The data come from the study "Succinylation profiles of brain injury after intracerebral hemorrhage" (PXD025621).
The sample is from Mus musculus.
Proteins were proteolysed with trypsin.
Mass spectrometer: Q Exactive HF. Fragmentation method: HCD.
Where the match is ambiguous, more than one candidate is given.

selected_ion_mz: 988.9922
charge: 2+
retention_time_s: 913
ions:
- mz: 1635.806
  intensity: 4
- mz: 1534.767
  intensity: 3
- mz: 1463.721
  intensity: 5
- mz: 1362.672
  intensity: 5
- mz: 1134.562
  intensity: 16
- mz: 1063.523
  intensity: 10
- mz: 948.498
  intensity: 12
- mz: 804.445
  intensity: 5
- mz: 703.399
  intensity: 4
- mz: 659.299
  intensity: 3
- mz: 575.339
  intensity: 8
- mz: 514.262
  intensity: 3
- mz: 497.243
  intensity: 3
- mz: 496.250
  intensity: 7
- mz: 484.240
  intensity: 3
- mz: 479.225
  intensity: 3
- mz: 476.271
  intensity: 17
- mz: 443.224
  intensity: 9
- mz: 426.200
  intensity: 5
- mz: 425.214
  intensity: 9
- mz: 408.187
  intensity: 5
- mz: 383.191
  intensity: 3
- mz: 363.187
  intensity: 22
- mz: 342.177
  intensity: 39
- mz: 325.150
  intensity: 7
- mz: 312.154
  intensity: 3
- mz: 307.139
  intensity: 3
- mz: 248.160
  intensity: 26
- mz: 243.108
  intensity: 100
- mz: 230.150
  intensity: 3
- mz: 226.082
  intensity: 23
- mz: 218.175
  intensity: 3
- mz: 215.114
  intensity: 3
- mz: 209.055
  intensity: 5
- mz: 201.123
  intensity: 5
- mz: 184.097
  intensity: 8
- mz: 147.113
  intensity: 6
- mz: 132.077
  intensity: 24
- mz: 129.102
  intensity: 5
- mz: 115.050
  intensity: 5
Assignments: 147.113 y1 +K | 248.160 y2 +T | 363.187 y3 +D | 476.271 y4 +I | 575.339 y5 +V | 703.399 y6 +Q | 804.445 y7 +T | 948.498 y9 +GS | 1063.523 y10 +D | 1134.562 y11 +A | 1362.672 y12 +K(succ) | 1463.721 y13 +T | 1534.767 y14 +A | 1635.806 y15 +T | 243.108 b2 +NQ | 342.177 b3 +V | 443.224 b4 +T | 514.262 b5 +A | 129.102 y1-H2O | 230.150 y2-H2O | 226.082 b2-NH3 | 325.150 b3-NH3 | 425.214 b4-H2O | 426.200 b4-NH3 | 496.250 b5-H2O | 215.114 a2 | 201.123 int(VT)
Top hit: NQVTATK(succ)ADGSTQVIDTK
Probability: 99%
Calculated monoisotopic mass: 1975.9698 Da; Matched intensity: 83%; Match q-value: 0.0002; Taxon: Mus musculus; Observed mass: 1975.970 Da